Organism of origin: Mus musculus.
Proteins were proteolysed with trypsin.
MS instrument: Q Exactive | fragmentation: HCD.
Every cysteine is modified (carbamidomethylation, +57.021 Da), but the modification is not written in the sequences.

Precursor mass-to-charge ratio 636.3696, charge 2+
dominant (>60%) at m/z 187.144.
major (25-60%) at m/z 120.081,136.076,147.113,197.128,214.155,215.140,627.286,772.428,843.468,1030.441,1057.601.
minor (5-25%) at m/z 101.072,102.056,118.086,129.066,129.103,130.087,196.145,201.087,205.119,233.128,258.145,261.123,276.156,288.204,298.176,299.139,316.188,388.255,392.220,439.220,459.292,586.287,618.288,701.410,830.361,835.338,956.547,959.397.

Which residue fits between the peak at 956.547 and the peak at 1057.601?
The residue matching the gap of 101.054 is threonine (T), residue mass 101.048.

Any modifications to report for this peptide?
No, nothing to report.

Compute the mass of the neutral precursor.
(m/z − 1.00728) × 2 = 1270.725 Da.

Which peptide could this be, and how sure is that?
1) TLTLAANQALQK [99%]

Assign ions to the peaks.
101.072 imm(Q), 129.103 y1-H2O, 130.087 y1-NH3, 147.113 y1, 187.144 a2, 197.128 b2-H2O, 215.140 b2, 258.145 y2-NH3, 298.176 b3-H2O, 316.188 b3, 388.255 y3, 459.292 y4, 772.428 y7, 843.468 y8, 956.547 y9, 1057.601 y10
Probable co-eluting peptide: QIAEEDFYEK [z=2] - 276.156 y2, 439.220 y3, 586.287 y4, 830.361 y6, 959.397 y7, 1030.441 y8